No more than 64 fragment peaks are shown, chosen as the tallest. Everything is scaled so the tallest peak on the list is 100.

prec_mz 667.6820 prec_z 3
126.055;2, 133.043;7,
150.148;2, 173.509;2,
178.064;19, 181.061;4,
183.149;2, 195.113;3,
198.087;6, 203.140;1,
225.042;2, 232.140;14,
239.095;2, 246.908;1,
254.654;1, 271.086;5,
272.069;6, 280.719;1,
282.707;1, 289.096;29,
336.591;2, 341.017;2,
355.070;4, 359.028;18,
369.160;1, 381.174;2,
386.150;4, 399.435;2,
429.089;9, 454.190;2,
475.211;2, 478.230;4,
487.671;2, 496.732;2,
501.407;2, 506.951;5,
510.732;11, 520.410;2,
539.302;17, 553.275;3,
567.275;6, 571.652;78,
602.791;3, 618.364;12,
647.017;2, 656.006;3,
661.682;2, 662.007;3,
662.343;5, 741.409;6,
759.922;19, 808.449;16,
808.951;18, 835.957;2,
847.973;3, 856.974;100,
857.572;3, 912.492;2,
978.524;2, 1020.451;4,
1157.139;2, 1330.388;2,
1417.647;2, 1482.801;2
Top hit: C(cam)QPPPGEPRPLQALLDGR
Match confidence: good
Modifications: carbamidomethylation on C1
Chemical formula: C86H141N27O26S
Monoisotopic mass: 2000.0262 Da
Precursor error: -1.0 ppm
Matched intensity: 69%
Bond coverage: 5 of 17
Protein's organism: Equus caballus
Residues the ladder does not order: C1-Q2, P5-E7, P8-D16, G17-R18
Peak identities:
133.04: a1
195.11: int PP
232.14: y2
271.09: b2-H2O
272.07: b2-NH3
289.10: b2
381.17: int PPGE
386.15: b3
478.23: int PPPGE
539.30: y15+++
571.65: y16+++
618.36: y11++
661.68: precursor-H2O+++
662.01: precursor-NH3+++
662.34: precursor-NH3+++ M+1
759.92: y14++
808.45: y15++
808.95: y15++ M+1
847.97: y16-H2O++
856.97: y16++
912.49: y17-NH3++

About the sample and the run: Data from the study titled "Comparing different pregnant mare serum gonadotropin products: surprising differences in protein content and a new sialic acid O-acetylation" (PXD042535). Sample origin: Equus caballus. Recorded for this sample: material: pregnant mare serum gonadotropin product; product: company C. Peptides were generated by digestion with trypsin. For these measurements the instrument was Q Exactive.